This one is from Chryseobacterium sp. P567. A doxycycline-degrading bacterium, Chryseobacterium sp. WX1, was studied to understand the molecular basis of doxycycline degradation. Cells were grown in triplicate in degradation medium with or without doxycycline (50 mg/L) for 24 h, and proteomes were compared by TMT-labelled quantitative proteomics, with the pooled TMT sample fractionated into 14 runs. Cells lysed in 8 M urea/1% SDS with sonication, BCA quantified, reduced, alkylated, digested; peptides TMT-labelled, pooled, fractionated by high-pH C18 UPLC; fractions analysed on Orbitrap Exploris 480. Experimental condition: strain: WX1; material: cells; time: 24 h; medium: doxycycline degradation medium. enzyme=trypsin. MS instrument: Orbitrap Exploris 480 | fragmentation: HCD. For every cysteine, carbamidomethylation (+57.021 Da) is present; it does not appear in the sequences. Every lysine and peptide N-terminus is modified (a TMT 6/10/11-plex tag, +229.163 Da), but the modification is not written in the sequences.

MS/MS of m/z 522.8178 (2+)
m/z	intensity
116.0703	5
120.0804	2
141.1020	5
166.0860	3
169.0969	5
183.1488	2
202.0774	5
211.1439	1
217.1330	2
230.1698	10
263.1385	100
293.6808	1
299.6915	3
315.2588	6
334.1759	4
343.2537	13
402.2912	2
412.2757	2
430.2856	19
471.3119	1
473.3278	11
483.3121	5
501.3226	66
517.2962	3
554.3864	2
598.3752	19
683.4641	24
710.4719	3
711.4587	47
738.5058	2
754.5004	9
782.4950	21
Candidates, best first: {"LSAPIAPF": "99%"}
PTMs: only the fixed ones | Elemental formula: C48[13C]4H82N9[15N]O12 | Error: -0.7 ppm | Matched intensity: 93% | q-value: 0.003 | Precursor neutral mass: 1043.621 Da | Residues the ladder does not order: none
Peaks accounted for: 120.08: immonium F, 141.10: int AP-CO, 166.09: y1, 169.10: int AP, 183.15: int PI-CO, 211.14: int PI, 230.17: whole tag, 263.14: y2, 315.26: a1, 334.18: y3, 343.25: b1, 402.29: a2, 412.28: b2-H2O, 430.29: b2, 473.33: a3, 483.31: b3-H2O, 501.32: b3, 598.38: b4, 683.46: a5, 711.46: b5, 754.50: a6, 782.50: b6